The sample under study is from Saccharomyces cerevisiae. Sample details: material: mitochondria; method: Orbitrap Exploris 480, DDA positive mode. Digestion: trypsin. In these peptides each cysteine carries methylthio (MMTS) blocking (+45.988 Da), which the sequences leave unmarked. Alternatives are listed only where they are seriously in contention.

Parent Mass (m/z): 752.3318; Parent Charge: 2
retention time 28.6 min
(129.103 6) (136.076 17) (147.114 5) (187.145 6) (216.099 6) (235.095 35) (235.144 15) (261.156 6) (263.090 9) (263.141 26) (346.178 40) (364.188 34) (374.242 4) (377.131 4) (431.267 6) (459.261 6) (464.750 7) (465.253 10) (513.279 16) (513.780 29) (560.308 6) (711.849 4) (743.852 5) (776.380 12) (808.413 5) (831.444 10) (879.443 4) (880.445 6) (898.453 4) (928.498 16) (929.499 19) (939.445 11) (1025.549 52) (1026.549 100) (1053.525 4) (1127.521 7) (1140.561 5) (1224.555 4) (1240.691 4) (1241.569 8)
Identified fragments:
m/z 147.114: y1
m/z 261.156: y2
m/z 374.242: y3
m/z 560.308: y5
m/z 776.380: y7
m/z 939.445: y8
m/z 1127.521: y10
m/z 1241.569: y11
m/z 263.090: b2
m/z 377.131: b3
m/z 129.103: y1-H2O
m/z 1224.555: y11-NH3
m/z 235.095: a2
m/z 136.076: imm. Y
Top candidate: CINTSYSEGELNK
P(correct): 90%
Modifications: only the fixed ones
Elemental formula: C61H98N16O24S2
Monoisotopic mass: 1502.6381 Da
Error: +7.3 ppm
Matched intensity: 23%
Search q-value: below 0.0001
From protein: Mitochondrial import inner membrane translocase subunit TIM10 (TIM10, P87108)
Residues: 44-56
Organism: Saccharomyces cerevisiae
Precursor neutral mass: 1502.649 Da
Order not shown by the fragments: C1-I2, T4-S5, S7-E8, G9-E10